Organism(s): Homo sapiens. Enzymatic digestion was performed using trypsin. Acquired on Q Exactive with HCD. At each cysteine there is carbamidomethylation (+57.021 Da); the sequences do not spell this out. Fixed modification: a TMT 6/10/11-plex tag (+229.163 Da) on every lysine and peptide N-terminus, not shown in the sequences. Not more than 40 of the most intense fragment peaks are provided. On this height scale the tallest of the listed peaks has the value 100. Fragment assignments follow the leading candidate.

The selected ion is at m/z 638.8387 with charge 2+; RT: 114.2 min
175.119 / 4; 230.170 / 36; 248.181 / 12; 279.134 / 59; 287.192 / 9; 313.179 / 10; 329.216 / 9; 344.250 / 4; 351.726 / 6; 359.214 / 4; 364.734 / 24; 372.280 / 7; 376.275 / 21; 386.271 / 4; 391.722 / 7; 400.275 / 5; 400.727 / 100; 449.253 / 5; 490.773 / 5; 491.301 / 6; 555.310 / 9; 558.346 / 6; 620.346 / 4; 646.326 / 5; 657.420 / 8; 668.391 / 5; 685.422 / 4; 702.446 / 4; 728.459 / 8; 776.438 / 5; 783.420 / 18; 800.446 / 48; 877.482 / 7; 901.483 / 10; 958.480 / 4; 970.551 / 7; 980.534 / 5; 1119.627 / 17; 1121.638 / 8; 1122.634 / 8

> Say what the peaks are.
400.727 -> b5^2 | 279.134 -> y2 | 800.446 -> b5 | 230.170 -> cleaved tag | 783.420 -> b5-17 | 555.310 -> b3-17 | 657.420 -> a4 | 391.722 -> b5-18^2 | 490.773 -> b7-18^2 | 449.253 -> b6^2 | 668.391 -> b4-17 | 980.534 -> b7-18 | 685.422 -> b4 | 386.271 -> b1

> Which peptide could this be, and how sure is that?
#1 REGIDPTPY 0.99